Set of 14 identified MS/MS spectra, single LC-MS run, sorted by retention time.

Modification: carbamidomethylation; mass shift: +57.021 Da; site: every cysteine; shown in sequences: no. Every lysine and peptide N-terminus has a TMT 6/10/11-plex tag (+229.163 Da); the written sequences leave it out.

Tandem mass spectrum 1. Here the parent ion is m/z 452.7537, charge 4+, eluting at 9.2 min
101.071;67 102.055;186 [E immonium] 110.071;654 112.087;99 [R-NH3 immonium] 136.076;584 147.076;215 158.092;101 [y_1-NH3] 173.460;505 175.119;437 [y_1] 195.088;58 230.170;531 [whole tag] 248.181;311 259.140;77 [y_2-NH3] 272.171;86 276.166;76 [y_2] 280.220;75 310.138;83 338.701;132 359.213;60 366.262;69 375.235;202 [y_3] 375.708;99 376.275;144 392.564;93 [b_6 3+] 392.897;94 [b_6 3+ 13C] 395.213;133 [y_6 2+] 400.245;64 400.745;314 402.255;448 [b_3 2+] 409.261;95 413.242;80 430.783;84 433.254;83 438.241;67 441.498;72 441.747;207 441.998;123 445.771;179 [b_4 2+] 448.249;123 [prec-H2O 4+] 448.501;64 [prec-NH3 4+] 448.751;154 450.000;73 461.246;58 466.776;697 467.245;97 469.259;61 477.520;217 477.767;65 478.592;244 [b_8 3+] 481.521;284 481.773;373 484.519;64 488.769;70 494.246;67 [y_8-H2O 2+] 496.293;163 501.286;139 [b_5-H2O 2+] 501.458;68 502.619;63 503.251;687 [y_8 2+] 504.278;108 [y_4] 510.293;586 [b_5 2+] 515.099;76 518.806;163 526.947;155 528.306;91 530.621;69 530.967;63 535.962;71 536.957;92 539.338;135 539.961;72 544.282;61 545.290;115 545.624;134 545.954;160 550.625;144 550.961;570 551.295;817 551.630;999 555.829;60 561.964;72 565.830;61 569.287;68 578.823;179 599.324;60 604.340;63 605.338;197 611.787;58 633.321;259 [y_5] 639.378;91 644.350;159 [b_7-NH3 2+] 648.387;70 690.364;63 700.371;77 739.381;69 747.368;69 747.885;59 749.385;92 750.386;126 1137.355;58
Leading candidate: KTDSEREEVTR
Estimated probability: 99%
Protein's organism: Homo sapiens
Order taken from the database: K1-D3

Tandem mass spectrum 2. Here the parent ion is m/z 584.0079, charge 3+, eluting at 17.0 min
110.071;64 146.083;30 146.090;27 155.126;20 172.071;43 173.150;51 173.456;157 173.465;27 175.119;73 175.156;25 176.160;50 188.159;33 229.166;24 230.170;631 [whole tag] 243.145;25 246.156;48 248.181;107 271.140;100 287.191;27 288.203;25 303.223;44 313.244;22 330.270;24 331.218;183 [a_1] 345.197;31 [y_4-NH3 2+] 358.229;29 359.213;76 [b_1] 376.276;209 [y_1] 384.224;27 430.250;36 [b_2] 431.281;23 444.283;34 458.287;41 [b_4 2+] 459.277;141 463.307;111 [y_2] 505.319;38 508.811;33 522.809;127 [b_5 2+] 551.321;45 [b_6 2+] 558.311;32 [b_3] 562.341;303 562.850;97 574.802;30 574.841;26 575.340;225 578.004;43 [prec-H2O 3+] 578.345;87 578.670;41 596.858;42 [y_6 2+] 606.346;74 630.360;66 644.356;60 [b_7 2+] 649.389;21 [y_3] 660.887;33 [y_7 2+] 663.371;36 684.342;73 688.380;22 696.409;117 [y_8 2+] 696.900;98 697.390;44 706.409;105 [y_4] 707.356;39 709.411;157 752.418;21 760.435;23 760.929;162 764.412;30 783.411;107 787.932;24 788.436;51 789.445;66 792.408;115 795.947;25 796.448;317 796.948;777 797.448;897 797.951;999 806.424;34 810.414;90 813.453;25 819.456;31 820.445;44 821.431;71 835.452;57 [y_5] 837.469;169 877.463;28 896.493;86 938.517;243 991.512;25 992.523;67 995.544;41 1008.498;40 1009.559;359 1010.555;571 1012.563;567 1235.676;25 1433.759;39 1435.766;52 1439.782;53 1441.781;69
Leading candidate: EAQKEGWSK
Estimated probability: 90%
Protein's organism: Homo sapiens
Order taken from the database: none

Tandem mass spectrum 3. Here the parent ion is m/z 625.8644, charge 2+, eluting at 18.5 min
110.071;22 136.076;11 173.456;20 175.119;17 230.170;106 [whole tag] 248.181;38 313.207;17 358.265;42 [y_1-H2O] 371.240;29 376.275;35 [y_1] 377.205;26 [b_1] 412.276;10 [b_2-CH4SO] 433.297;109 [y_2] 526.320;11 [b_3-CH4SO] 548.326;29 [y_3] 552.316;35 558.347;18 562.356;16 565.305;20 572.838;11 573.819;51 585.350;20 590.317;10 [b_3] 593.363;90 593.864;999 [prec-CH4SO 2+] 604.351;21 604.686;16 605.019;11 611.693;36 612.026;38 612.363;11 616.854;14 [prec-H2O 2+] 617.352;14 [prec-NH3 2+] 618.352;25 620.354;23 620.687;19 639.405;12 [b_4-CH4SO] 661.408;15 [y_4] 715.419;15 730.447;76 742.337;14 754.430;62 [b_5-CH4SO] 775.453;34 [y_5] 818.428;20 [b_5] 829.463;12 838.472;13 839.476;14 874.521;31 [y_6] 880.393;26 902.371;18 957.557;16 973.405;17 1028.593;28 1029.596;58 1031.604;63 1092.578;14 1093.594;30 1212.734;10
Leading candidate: M[Oxidation]VNIDGK
Estimated probability: 90%
Protein's organism: Homo sapiens
Order taken from the database: none

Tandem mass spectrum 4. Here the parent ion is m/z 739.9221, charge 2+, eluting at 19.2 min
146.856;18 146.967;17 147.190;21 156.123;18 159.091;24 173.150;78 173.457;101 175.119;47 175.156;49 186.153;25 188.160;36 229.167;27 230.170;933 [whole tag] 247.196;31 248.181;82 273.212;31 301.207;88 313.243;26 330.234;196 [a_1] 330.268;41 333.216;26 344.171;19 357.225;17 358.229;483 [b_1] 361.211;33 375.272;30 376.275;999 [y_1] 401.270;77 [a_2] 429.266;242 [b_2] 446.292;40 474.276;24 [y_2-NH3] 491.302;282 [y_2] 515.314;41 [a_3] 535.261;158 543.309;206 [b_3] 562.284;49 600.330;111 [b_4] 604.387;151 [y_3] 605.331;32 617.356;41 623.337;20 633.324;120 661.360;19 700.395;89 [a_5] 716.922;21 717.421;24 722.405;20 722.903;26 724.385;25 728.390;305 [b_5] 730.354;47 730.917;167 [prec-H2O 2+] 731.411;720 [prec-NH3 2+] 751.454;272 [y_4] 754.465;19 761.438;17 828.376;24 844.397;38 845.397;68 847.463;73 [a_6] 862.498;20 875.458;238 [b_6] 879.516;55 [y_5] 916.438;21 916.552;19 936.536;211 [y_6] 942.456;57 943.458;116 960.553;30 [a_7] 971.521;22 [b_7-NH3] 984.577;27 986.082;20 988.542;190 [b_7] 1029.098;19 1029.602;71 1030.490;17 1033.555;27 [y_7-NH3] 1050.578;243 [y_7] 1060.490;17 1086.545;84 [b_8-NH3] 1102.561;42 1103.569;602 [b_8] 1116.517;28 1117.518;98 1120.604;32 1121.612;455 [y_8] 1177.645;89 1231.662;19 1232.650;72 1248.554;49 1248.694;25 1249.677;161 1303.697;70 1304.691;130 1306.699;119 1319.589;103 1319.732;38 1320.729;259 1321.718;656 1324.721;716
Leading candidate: QANGQFIDK
Estimated probability: 99%
Protein's organism: Homo sapiens
Order taken from the database: none
Probably mixed in: MGGSAPPDSSWR, 2+, precursor 738.86. Ions: y_1 = 175.119, y_4 = 535.261, b_4 = 562.284, b_5 = 633.324, y_7 = 844.397, b_8 = 942.456, b_10 = 1116.517

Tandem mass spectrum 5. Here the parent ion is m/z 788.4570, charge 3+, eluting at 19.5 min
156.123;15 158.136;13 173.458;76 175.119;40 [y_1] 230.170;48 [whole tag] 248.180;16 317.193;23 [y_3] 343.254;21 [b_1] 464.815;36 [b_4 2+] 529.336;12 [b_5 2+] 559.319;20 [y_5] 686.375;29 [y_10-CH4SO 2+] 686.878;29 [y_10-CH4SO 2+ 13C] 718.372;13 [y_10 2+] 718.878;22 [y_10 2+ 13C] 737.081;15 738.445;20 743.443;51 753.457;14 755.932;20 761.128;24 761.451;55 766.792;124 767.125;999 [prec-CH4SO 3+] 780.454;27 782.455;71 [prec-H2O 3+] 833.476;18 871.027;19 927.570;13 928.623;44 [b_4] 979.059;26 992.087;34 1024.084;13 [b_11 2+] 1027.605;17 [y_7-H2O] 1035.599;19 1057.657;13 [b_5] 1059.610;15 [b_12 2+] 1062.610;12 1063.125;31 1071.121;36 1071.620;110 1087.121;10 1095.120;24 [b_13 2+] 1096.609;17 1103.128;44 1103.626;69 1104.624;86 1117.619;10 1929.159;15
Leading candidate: ILKDEM[Oxidation]NKEIEAAR
Estimated probability: 90%
Protein's organism: Homo sapiens
Order taken from the database: L2-D4, M6-E9, I10-E11

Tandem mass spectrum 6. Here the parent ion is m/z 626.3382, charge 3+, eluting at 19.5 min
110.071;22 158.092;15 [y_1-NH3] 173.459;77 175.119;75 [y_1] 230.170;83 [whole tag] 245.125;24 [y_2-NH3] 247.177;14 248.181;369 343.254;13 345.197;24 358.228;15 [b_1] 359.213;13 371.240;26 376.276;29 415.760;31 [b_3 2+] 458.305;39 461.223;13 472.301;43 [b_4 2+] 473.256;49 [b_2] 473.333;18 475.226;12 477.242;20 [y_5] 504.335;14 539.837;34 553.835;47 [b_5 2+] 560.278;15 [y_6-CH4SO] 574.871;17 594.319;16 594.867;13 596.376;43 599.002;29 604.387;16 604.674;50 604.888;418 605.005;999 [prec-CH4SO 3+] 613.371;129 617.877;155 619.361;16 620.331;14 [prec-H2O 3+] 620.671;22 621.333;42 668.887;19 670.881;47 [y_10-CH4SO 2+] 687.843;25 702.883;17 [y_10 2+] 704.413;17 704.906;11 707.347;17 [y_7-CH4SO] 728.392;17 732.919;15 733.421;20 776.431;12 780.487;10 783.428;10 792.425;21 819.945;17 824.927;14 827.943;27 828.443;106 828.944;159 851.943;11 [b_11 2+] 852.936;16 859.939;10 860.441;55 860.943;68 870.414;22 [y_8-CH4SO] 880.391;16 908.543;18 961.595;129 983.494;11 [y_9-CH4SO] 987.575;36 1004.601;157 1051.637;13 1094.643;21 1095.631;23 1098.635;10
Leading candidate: QDKIYFM[Oxidation]AGSSR
Estimated probability: 90%
Protein's organism: Homo sapiens
Order taken from the database: F6-M7, A8-S11

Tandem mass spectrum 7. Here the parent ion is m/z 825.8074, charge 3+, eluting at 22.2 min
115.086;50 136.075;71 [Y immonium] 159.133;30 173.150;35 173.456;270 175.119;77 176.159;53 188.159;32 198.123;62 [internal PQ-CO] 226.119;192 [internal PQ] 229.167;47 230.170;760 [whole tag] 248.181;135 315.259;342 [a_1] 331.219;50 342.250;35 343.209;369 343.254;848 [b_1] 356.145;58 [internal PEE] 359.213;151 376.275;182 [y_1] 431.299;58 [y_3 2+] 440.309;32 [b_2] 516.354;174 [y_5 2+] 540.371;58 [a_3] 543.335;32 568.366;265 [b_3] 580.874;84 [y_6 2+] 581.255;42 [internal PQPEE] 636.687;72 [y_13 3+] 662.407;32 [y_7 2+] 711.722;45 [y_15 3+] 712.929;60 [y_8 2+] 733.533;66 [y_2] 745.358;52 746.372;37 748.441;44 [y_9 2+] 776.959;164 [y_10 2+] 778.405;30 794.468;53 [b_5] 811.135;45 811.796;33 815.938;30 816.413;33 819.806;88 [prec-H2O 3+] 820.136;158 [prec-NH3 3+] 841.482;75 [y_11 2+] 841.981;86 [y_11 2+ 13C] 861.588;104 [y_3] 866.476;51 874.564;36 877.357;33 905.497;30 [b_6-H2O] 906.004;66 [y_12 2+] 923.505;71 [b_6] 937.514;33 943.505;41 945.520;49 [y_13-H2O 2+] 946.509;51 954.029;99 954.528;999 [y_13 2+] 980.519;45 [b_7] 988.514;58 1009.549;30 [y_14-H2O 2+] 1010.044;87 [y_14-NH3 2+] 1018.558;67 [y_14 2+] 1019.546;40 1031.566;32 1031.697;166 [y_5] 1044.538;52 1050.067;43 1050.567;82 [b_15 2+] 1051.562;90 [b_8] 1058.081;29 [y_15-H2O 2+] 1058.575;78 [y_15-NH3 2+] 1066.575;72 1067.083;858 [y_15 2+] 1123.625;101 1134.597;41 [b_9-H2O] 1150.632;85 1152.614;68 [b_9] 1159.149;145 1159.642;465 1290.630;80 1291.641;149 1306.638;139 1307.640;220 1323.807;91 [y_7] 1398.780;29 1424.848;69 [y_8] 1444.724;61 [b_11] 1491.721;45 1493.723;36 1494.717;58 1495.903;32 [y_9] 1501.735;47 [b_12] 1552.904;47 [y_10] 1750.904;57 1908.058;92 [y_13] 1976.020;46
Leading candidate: LPQPEEGATYEGIQKK
Estimated probability: 90%
Other possibilities: IPQPEEGATYEGIQKK [10%]
Order taken from the database: none

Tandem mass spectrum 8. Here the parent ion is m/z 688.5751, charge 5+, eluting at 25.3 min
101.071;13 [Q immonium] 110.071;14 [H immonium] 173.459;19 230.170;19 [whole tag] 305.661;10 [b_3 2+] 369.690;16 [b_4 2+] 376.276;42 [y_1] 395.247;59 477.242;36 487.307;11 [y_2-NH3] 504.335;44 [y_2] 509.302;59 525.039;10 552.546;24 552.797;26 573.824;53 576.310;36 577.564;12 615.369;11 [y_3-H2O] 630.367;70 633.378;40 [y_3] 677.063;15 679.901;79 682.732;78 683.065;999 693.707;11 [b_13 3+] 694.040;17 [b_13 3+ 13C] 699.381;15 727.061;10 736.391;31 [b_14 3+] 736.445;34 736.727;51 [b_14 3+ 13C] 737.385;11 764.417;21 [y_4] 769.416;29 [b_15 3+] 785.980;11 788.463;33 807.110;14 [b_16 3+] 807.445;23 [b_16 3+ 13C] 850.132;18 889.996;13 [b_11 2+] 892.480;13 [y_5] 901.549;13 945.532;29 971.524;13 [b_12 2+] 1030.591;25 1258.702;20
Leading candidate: QHDQLEAQKLEYHQVIQQMEQK
Estimated probability: 90%
Protein's organism: Homo sapiens
Order taken from the database: Q1-D3, L5-E11

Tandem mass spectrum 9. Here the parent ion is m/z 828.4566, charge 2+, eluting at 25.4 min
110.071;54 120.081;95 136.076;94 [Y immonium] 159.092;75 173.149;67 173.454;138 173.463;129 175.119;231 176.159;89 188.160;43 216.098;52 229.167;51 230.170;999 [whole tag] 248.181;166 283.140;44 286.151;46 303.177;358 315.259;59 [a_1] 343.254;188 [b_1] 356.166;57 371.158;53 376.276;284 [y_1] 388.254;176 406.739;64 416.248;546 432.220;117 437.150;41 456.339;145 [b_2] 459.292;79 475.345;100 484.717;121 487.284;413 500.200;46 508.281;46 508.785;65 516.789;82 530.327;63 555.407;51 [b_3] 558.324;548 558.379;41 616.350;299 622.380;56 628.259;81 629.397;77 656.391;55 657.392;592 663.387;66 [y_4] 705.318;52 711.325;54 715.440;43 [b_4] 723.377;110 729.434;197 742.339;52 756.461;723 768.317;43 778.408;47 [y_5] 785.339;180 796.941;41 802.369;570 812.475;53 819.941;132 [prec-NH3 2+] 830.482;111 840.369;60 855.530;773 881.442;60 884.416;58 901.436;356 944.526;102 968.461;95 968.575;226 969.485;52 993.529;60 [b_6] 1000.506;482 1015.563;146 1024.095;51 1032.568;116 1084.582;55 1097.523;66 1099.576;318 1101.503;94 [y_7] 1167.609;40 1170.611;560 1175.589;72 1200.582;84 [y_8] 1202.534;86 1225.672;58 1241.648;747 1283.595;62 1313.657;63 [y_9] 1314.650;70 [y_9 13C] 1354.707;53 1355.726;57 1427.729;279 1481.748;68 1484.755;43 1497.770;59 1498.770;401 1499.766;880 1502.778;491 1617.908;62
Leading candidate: LIVCYDTGEK
Estimated probability: 90%
Protein's organism: Homo sapiens
Order taken from the database: T7-E9

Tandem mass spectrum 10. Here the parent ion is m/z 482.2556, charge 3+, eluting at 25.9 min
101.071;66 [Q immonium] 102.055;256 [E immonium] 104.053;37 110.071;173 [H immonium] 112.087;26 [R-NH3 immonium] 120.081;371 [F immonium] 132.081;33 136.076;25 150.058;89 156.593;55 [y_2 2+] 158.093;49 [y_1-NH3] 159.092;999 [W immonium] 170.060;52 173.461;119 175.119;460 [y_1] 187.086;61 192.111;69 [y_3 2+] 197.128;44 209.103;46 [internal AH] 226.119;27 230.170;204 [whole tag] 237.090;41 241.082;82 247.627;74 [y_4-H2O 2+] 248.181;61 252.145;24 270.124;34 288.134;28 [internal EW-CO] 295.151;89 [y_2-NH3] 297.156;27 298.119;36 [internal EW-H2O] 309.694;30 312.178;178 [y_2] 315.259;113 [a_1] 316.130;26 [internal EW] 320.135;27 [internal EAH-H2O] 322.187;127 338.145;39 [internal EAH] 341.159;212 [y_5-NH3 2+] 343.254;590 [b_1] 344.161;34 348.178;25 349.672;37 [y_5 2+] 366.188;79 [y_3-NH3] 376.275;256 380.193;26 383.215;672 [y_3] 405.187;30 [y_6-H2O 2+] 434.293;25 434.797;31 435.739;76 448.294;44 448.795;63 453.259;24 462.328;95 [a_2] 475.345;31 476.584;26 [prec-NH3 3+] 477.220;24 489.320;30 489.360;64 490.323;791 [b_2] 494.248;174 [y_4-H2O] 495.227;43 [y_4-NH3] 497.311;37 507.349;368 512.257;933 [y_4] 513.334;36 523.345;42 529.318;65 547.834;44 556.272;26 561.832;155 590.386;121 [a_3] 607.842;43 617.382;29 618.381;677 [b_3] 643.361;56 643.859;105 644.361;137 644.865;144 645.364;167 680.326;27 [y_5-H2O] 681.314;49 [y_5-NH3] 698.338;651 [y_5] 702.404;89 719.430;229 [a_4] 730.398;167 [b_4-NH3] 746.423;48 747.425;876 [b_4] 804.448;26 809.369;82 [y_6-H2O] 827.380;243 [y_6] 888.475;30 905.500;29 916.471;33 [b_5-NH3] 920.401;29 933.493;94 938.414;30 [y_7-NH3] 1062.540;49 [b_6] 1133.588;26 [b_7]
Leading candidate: LFQEWEAHR
Estimated probability: 99%
Protein's organism: Homo sapiens
Order taken from the database: none

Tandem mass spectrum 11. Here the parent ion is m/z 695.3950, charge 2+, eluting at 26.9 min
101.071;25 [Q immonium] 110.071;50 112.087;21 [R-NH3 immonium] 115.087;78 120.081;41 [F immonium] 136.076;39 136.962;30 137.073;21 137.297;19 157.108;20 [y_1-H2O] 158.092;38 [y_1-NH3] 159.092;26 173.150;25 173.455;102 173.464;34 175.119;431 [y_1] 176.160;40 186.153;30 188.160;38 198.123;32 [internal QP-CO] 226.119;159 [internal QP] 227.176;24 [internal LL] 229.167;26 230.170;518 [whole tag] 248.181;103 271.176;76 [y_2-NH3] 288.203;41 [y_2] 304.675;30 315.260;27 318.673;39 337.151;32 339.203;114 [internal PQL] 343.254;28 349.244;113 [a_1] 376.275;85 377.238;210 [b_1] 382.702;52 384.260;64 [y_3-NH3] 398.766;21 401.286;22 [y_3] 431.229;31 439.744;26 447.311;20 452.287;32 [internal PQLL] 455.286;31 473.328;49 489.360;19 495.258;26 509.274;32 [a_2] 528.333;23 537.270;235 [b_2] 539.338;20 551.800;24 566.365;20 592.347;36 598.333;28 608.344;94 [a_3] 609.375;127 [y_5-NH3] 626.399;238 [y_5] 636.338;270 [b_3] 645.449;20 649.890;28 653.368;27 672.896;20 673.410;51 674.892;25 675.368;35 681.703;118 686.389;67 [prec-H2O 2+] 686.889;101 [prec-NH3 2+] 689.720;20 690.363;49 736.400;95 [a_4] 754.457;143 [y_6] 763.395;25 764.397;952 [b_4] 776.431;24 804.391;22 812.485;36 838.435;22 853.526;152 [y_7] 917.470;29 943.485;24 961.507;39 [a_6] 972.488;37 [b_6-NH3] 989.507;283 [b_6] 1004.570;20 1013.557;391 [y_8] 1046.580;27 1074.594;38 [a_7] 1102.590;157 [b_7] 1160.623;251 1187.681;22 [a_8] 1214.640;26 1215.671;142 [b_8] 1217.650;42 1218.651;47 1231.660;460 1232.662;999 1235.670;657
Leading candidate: FCVQPQLLR
Estimated probability: 99%
Protein's organism: Homo sapiens
Order taken from the database: P5-Q6

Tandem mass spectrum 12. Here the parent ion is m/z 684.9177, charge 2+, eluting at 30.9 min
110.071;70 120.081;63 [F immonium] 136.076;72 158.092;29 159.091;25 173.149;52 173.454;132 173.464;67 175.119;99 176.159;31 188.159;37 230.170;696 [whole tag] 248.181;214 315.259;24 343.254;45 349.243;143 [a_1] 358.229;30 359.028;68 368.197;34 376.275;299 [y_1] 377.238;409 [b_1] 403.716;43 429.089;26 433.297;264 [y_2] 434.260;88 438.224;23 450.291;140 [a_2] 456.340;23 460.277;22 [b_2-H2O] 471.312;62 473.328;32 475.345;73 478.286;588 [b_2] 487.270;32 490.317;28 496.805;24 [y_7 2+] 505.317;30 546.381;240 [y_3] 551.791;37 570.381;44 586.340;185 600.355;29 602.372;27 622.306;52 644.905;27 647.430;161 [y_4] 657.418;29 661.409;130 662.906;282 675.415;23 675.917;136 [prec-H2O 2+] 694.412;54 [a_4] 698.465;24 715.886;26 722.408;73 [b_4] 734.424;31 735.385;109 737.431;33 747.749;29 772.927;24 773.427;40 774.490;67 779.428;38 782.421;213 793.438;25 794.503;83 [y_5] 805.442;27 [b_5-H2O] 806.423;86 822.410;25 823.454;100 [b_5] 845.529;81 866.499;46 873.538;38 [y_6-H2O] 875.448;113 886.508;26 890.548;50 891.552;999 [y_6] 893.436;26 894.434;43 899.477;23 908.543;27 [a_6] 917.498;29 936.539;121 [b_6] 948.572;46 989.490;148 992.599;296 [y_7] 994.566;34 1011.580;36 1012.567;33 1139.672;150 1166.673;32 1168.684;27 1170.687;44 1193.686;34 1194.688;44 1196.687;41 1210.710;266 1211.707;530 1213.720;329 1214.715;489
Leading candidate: FTPFTLGK
Estimated probability: 99%
Protein's organism: Homo sapiens
Order taken from the database: none

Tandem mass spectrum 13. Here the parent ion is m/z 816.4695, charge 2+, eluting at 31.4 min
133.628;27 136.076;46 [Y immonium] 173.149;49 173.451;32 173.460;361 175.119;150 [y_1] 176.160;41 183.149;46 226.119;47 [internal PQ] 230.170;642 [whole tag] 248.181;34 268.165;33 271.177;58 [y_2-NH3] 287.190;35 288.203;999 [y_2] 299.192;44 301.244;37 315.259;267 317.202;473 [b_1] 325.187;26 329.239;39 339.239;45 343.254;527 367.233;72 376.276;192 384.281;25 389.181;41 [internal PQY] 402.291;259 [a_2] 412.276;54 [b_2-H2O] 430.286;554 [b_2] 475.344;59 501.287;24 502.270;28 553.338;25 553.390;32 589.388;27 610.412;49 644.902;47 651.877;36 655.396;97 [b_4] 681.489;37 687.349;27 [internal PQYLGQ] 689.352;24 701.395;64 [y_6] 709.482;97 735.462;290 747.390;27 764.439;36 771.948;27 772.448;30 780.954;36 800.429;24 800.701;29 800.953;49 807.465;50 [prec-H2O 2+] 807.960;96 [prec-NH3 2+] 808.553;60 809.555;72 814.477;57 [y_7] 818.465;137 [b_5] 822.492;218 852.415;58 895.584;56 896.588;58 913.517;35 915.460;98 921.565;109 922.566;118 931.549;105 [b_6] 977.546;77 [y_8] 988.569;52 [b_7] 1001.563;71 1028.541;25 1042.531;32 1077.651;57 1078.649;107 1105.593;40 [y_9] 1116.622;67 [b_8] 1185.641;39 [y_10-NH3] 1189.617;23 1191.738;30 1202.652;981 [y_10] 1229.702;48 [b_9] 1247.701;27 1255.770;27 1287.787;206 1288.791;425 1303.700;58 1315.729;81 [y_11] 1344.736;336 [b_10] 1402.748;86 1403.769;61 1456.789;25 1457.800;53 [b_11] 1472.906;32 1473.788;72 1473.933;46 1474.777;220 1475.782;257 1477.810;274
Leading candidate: SIPQYLGQLDIR
Estimated probability: 99%
Protein's organism: Homo sapiens
Order taken from the database: none
Probably mixed in: LPLGVVSPYVK, 2+, precursor 815.52. Ions: y_1 = 376.276, y_2 = 475.344, b_3 = 553.390, b_4 = 610.412, b_5 = 709.482, y_4 = 735.462, b_6 = 808.553, y_5 = 822.492, b_7 = 895.584, y_6 = 921.565, y_8 = 1077.651, y_10 = 1287.787

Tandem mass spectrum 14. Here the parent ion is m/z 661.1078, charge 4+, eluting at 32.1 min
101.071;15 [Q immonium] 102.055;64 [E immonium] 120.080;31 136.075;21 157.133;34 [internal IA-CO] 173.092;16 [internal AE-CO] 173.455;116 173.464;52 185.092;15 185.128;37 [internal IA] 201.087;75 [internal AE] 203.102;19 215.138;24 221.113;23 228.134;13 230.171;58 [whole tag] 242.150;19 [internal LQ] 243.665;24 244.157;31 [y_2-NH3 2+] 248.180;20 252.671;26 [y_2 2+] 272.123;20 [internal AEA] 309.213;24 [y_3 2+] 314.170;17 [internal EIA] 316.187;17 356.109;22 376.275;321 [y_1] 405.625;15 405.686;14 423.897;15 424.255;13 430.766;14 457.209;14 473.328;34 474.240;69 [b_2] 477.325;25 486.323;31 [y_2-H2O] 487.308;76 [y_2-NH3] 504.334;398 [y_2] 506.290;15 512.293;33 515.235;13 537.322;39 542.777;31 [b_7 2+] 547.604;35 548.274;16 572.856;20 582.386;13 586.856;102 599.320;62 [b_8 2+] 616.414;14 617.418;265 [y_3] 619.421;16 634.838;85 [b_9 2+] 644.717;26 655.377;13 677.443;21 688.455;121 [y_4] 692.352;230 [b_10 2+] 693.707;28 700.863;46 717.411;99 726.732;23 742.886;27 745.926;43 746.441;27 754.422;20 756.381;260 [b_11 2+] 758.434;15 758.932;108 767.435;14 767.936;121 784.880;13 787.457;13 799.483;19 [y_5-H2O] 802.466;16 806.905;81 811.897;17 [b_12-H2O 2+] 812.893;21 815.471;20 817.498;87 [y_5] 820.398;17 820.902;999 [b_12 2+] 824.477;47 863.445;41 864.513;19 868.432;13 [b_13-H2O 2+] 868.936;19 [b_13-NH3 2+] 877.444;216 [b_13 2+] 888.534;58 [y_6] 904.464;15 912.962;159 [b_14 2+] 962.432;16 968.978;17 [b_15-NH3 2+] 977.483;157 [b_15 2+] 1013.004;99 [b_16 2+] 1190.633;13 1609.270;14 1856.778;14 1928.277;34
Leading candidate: EDVRPEEIADQELAEALQK
Estimated probability: 99%
Protein's organism: Homo sapiens
Order taken from the database: E1-D2, V3-E7

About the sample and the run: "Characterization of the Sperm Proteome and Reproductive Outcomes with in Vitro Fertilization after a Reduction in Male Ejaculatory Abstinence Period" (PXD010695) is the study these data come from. Material from Homo sapiens was analysed. The study asks why semen from a short ejaculatory abstinence gives better sperm quality and IVF outcomes. Normal men gave a semen sample after 3–7 days of abstinence and a second one after 1–3 hours, and sperm proteomes and protein lysine modifications were compared between the two abstinence periods. Experimental condition: material: sperm from semen; clinical group: normal. Digestion was done with trypsin. Instrument: Orbitrap Fusion (fragmentation by HCD).